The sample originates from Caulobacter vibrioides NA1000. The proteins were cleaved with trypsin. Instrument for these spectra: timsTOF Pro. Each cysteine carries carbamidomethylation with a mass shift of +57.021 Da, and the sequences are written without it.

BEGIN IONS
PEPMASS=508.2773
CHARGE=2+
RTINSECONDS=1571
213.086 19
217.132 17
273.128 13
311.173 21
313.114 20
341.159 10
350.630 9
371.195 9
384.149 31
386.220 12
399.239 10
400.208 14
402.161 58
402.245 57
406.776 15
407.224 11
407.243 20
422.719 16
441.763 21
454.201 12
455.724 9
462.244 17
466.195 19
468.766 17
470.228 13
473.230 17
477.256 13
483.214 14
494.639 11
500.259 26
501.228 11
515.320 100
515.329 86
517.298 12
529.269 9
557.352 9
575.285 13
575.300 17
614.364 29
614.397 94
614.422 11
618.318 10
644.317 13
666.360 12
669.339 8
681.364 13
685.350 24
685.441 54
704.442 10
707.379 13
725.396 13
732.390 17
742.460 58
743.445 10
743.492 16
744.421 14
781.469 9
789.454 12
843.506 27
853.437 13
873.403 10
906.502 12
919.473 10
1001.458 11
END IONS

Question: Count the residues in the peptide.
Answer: Length: 11 residues.

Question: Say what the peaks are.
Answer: 402.25 y4, 515.33 y5, 614.40 y6, 685.44 y7, 742.46 y8, 843.51 y9, 402.16 b5, 501.23 b6, 441.76 y10-18(2+), 313.11 b4-18, 384.15 b5-18, 483.21 b6-18

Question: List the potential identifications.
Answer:
- DGTGAVIGGIR | 99%